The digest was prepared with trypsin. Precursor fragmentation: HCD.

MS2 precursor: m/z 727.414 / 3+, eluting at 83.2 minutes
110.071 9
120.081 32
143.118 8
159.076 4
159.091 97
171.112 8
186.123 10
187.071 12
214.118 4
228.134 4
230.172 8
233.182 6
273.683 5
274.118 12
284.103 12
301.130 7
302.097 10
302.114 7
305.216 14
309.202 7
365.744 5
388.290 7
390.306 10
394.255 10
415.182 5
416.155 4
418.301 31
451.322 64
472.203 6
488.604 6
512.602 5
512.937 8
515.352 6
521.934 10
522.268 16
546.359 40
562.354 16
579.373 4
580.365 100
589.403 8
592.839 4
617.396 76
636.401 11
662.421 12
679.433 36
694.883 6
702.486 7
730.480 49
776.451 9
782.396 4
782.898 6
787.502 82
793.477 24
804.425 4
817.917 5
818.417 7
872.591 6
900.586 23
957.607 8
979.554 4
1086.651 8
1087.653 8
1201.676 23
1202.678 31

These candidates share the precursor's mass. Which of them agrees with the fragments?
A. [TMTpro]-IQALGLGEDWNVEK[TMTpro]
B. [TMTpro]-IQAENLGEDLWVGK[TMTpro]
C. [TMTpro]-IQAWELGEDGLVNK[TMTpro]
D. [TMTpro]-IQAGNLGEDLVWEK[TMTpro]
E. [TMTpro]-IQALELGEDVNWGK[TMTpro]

The answer is [TMTpro]-IQALGLGEDWNVEK[TMTpro], option A. Matched b and y ion counts: 14 for A, 5 for B, 4 for C, 5 for D and 5 for E.

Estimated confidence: 0.99
Peak annotations: 451.322: y1; 580.365: y2; 679.433: y3; 793.477: y4; 979.554: y5; 418.301: b1; 546.359: b2; 617.396: b3; 730.480: b4; 787.502: b5; 900.586: b6; 957.607: b7; 1086.651: b8; 1201.676: b9; 562.354: y2-H2O; 776.451: y4-NH3; 390.306: a1; 589.403: a3; 702.486: a4; 872.591: a6; 143.118: internal-LG-CO; 159.076: internal-GE-CO; 171.112: internal-LG; 186.123: internal-NV-CO; 187.071: internal-GE; 214.118: internal-NV; 228.134: internal-GLG; 274.118: internal-DW-CO; 301.130: internal-WN; 302.097: internal-GED; 302.114: internal-DW; 415.182: internal-LGED; 416.155: internal-DWN; 159.091: Imm-W; 305.216: whole tag; 1087.653: b8 isotope; 1202.678: b9 isotope